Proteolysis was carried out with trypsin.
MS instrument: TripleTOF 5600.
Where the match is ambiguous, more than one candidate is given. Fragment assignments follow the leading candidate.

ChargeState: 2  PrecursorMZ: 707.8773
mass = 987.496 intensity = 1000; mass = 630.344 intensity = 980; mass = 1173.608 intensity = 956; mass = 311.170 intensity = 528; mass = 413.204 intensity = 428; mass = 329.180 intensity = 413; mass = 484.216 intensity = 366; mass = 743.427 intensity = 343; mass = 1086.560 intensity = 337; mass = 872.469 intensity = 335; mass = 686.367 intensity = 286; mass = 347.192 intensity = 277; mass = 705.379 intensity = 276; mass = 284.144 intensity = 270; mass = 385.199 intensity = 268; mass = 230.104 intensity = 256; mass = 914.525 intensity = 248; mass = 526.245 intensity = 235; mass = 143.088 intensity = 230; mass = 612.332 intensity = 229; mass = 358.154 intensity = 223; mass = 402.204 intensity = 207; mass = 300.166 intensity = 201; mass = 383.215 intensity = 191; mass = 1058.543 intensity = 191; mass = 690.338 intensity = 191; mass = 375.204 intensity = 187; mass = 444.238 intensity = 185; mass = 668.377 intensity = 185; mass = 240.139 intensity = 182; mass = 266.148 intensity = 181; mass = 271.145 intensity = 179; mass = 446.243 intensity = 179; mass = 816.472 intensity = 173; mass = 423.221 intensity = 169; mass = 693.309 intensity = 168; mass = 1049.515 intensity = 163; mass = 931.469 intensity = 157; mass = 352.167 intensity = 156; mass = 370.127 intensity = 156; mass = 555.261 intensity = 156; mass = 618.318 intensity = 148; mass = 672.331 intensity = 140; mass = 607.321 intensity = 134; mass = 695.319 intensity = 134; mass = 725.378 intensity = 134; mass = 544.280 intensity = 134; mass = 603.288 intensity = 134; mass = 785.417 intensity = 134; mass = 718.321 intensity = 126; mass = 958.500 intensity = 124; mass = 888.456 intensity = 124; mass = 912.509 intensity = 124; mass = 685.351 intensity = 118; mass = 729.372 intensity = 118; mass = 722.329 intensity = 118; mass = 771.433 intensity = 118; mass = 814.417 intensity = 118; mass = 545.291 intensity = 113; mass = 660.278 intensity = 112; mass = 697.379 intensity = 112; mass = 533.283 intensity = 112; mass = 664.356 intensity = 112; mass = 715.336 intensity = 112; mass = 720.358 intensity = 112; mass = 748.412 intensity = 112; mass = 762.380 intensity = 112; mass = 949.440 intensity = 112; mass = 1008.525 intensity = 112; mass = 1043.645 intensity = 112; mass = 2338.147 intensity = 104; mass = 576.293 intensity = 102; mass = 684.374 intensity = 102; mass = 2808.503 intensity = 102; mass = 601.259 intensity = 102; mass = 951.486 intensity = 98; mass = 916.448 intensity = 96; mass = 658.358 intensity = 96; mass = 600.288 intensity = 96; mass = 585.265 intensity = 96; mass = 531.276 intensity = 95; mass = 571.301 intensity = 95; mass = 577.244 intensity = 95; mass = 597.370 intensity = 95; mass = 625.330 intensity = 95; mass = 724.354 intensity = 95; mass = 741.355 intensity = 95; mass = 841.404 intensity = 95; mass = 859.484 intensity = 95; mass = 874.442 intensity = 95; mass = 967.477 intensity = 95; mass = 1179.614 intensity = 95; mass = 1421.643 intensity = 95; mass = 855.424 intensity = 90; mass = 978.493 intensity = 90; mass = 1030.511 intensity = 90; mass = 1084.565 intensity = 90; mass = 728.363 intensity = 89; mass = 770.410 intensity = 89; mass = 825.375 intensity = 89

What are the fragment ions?
347.192 = y3 +EAK; 630.344 = y6 +PSV; 743.427 = y7 +L; 872.469 = y8 +E; 987.496 = y9 +D; 1086.560 = y10 +V; 1173.608 = y11 +S; 329.180 = b4; 612.332 = y6-18; 311.170 = b4-18; 951.486 = b10-18; 413.204 = PSVE internal

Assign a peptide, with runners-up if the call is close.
{"AAVSVDELPSVEAK": "99%"}

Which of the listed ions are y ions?
y3, y6, y7, y8, y9, y10 and y11.

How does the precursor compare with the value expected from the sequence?
Theoretical m/z = 707.8748, thus error = +3.5 ppm.

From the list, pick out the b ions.
b4.